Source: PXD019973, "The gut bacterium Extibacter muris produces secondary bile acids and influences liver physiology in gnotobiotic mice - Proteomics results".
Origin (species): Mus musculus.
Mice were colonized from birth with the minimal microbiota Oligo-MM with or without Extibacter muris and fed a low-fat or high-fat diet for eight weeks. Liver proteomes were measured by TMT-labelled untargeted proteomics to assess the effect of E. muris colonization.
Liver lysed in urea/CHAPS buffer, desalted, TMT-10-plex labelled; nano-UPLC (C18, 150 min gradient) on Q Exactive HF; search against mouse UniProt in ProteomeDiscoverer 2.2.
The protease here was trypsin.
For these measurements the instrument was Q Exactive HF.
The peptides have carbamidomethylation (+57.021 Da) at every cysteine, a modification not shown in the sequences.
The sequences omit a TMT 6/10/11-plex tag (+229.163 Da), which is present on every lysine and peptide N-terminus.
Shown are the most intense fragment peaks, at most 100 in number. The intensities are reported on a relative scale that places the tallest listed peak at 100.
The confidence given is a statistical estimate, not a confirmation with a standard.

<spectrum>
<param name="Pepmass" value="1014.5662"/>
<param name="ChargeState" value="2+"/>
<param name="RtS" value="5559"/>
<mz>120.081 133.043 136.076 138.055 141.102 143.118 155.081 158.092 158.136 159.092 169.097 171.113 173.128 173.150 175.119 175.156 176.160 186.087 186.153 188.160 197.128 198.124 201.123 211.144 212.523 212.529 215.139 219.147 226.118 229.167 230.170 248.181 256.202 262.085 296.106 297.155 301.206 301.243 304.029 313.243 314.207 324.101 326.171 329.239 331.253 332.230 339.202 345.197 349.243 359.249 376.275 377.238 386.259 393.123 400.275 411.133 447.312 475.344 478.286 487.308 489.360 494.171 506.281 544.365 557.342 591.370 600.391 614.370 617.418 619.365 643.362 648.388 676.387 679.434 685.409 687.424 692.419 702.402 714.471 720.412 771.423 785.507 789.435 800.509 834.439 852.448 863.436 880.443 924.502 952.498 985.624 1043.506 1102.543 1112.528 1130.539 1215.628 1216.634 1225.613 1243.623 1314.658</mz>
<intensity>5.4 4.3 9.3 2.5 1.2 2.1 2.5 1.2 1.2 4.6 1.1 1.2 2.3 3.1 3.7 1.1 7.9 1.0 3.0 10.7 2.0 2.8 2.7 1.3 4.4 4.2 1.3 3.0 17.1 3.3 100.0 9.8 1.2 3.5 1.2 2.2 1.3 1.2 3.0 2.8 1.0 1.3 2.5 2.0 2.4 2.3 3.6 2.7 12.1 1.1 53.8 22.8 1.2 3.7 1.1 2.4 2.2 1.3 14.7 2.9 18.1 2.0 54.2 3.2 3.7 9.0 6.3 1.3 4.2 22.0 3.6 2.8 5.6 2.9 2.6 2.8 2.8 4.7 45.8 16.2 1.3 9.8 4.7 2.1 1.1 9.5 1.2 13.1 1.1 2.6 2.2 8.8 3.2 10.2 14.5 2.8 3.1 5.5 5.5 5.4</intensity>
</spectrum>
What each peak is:
120.081 → immonium F
133.043 → immonium C(cam)
136.076 → immonium Y
141.102 → internal-AP-CO
169.097 → internal-AP
173.128 → internal-SL-CO
197.128 → internal-LT-H2O
198.124 → internal-PQ-CO
201.123 → internal-SL
215.139 → internal-LT
226.118 → internal-PQ
230.170 → cleaved tag
262.085 → internal-TC
296.106 → internal-CY-CO
297.155 → internal-APQ
324.101 → internal-CY
339.202 → internal-PQI
349.243 → a1
359.249 → y1-NH3
376.275 → y1
377.238 → b1
393.123 → internal-CYS-H2O
411.133 → internal-CYS
478.286 → a2
489.360 → y2
506.281 → b2
591.370 → a3
600.391 → y3-NH3
617.418 → y3
619.365 → b3
692.419 → a4
702.402 → b4-H2O
714.471 → y4
720.412 → b4
785.507 → y5
852.448 → a5
880.443 → b5
985.624 → y7
1043.506 → b6
1102.543 → a7
1112.528 → b7-H2O
1130.539 → b7
1215.628 → a8
1216.634 → a8 M+1
1225.613 → b8-H2O
1243.623 → b8
1314.658 → b9
Putative peptide: FELTCYSLAPQIK
P(correct): 99%
PTMs: only the fixed ones
Calculated monoisotopic mass: 2027.1167 Da
Precursor error: +0.6 ppm
Intensity explained: 79%
Bonds covered: 12 of 12
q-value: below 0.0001
From protein: Argininosuccinate synthase (Ass1, P16460)
Location: 128-140
Protein's organism: Mus musculus
Measured neutral mass: 2027.118 Da
Residues whose order the peaks leave open: none